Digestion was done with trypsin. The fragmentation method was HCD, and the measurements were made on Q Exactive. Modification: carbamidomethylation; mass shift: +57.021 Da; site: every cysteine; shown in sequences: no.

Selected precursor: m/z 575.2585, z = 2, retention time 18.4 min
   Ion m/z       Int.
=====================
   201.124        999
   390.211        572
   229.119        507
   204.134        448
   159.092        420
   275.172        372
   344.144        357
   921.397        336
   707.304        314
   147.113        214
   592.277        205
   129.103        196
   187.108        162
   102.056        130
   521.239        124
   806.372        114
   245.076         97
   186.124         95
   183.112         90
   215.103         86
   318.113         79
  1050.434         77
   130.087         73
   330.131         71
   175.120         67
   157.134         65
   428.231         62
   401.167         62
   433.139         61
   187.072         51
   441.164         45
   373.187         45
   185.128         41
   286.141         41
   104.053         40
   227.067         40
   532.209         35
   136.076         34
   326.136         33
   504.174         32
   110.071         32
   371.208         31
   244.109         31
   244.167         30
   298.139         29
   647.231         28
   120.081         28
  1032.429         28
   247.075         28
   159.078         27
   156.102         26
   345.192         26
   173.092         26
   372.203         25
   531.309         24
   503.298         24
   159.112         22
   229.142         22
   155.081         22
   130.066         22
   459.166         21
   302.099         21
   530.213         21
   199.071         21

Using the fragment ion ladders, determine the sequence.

Precursor neutral mass is 1148.502 Da (m/z 575.2585, charge state 2+).

From a start of water plus a proton (19.018), the y ions read from the C-terminal end:
y1 147.113: +128.095 = K
y2 204.134: +57.021 = G
y3 275.172: +71.038 = A
y5 521.239: +246.067 = tentatively D + M, order unknown
y6 592.277: +71.038 = A
y7 707.304: +115.027 = D
y8 806.372: +99.068 = V
y9 921.397: +115.025 = D
y10 1050.434: +129.037 = E
Whole peptide (MH+) minus the last y ion: 99.08 = V

Start at 1.007 (a proton) and follow the b series from the N-terminus:
b2 229.119: +228.112 = tentatively D + L/I, or E + V, or M + P, order unknown
b3 344.144: +115.025 = D

Combined: VEDVDA<246.067>AGK. These steps give only the mass of each gap.

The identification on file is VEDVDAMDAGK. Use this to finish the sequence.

246.067 Da is MD, whose residues add up to 246.067.
Whole peptide: calculated 1148.502 Da, measured 1148.502.

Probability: 0.99
Annotation: 102.056 [imm E] | 104.053 [imm M] | 129.103 [y1-H2O] | 130.087 [y1-NH3] | 147.113 [y1] | 159.078 [internal DA-CO] | 186.124 [y2-H2O] | 187.072 [internal DA] | 187.108 [y2-NH3] | 201.124 [a2] | 204.134 [y2] | 215.103 [internal DV] | 227.067 [internal ED-H2O] | 229.119 [b2] | 245.076 [internal ED] | 247.075 [internal MD] | 275.172 [y3] | 286.141 [internal VDA] | 318.113 [internal DAM] | 326.136 [b3-H2O] | 330.131 [internal DVD] | 344.144 [b3] | 401.167 [internal DVDA] | 433.139 [internal DAMD] | 521.239 [y5] | 592.277 [y6] | 707.304 [y7] | 806.372 [y8] | 921.397 [y9] | 1032.429 [y10-H2O] | 1050.434 [y10]